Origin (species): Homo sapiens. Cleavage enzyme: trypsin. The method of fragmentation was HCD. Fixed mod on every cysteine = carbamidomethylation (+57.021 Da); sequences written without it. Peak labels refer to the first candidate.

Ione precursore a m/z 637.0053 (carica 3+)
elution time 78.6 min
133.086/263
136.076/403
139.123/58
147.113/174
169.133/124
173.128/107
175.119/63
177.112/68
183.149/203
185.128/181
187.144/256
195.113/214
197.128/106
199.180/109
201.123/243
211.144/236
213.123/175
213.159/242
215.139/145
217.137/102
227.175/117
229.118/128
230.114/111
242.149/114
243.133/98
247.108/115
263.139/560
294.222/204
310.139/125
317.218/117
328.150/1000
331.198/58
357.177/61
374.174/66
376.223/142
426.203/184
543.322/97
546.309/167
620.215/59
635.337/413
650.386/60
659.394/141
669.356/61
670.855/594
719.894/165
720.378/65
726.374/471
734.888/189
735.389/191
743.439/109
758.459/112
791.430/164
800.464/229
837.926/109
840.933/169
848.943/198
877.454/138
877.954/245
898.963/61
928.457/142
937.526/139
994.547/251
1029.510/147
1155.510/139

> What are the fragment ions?
328.15 b3, 670.86 y14++, 726.37 y15-NH3++, 635.34 y13++, 994.55 y11, 877.95 y18++ M+1, 201.12 DL-CO internal, 800.46 y9, 195.11 b2-H2O, 848.94 y17++, 735.39 y15++ M+1, 734.89 y15++, 185.13 a2, 213.12 b2, 147.11 y1, 791.43 y16++, 937.53 y10, 877.45 y18++, 229.12 DL internal, 310.14 b3-H2O, 317.22 y3, 242.15 LQ internal, 743.44 y8, 357.18 DLQ internal

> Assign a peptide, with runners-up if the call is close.
[+42.0106]-IGDLQAFQGHGAGNLAGLK
Conf.: 99%
Other candidates: none in contention

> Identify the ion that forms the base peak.
The ion observed at m/z 328.150 is b3. It represents the first 3 residues (IGD), charge 1+.

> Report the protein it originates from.
Amino acid transporter heavy chain SLC3A2 (SLC3A2, P08195), residues 227 to 245.

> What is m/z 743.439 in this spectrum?
The ion y8 gives the peak at m/z 743.439; it corresponds to the last 8 residues (AGNLAGLK), charge 1+.

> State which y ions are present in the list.
y1, y3, y8, y9, y10, y11, y13, y14, y15, y16, y17 and y18.